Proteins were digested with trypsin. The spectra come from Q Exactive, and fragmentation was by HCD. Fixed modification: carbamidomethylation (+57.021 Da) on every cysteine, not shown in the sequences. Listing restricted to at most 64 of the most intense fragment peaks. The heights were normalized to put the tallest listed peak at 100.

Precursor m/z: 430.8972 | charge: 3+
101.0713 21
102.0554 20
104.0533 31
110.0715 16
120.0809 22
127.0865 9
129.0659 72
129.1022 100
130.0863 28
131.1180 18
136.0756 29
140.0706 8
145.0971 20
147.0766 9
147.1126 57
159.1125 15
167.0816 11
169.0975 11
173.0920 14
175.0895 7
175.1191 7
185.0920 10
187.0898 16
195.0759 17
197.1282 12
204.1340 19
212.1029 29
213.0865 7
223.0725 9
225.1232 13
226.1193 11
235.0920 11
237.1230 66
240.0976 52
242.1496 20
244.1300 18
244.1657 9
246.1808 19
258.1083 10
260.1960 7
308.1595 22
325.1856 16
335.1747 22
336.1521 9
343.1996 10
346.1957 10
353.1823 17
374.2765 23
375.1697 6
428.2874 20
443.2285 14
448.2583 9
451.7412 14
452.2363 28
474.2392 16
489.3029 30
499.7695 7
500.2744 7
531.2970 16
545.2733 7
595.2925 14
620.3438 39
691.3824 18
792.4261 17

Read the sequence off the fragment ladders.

Precursor m/z 430.8972 at 3+ works out to 1289.670 Da neutral mass.

Start at 19.018 (water plus a proton) and follow the y series from the C-terminus:
y1 147.1126: +128.0948 = K
y2 246.1808: +99.0682 = V
y3 374.2765: +128.0957 = K
y4 489.3029: +115.0264 = D
y5 620.3438: +131.0409 = M
y6 691.3824: +71.0386 = A
y7 792.4261: +101.0437 = T
The last y ion falls 498.25 short of MH+, which corresponds to residues not identified by this step

Together the steps give [498.25]TAMDKVK, with each open stretch written as its mass.

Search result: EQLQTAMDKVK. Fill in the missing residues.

Gap 498.25 -> EQLQ (498.244)
Its calculated mass is 1289.665 Da, and the precursor gives 1289.670.

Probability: 99%
Matched peaks:
imm. Q	101.0713
a1	102.0554
imm. M	104.0533
y1-18	129.1022
y1-17	130.0863
y1	147.1126
b2-18	240.0976
y2	246.1808
b2	258.1083
a3	343.1996
y6^2+	346.1957
b3-18	353.1823
y3	374.2765
int(MDK)	375.1697
y8-18^2+	451.7412
y8-17^2+	452.2363
int(MDKV)	474.2392
y4	489.3029
y5	620.3438
y6	691.3824
y7	792.4261